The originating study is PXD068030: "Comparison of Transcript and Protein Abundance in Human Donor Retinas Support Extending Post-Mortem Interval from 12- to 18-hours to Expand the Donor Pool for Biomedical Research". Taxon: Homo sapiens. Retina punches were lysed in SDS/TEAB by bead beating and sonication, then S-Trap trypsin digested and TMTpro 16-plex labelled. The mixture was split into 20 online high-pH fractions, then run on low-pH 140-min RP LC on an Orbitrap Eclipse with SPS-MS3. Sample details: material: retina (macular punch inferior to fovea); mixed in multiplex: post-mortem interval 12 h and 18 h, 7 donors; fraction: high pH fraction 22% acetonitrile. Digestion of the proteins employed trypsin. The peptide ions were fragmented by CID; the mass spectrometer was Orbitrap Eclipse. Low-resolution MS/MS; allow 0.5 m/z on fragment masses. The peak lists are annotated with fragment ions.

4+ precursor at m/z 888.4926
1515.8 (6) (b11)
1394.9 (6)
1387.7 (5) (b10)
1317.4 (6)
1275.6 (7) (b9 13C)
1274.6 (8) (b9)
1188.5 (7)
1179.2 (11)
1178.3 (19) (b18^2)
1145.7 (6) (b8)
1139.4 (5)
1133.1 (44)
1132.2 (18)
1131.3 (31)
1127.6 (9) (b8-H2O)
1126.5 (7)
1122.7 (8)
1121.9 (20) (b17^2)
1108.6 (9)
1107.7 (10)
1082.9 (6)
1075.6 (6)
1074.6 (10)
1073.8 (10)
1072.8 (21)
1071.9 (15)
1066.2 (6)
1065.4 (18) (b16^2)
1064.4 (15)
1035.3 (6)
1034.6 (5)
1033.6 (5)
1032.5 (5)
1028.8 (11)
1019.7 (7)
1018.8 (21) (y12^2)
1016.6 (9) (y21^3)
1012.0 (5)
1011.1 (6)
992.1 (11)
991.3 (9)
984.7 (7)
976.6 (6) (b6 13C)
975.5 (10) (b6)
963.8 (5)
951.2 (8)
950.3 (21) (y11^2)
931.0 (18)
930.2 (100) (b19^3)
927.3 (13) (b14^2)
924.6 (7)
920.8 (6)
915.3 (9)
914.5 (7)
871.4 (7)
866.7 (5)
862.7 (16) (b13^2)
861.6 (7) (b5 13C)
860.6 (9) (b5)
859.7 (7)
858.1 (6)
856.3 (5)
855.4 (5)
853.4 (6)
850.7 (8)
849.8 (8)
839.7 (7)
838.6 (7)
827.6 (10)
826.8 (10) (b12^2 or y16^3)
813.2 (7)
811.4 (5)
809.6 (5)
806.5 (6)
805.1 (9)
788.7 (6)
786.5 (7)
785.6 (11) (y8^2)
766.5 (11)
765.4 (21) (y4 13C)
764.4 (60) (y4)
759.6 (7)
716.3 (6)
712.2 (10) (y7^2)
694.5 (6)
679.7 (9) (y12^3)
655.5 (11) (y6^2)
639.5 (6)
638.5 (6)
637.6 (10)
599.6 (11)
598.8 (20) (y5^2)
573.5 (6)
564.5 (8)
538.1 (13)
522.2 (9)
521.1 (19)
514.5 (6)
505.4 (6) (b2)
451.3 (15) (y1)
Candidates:
1) [TMTpro]-SLPEEDVAEIQHAEEFLIK[TMTpro]PESK[TMTpro]: 0.99
Mods: a TMTpro tag on the N-terminus, a TMTpro tag on K19 and a TMTpro tag on K23
Chemical formula: C141[13C]21H259N31[15N]6O50
Calculated mass: 3549.9388 Da
Error: +0.7 ppm
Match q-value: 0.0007
Source protein: H/ACA ribonucleoprotein complex subunit DKC1 (DKC1, O60832)
Location: 21-43
Precursor neutral mass: 3549.941 Da
Order not shown by the fragments: S1-L2, P3-E5, V7-A8, P20-S22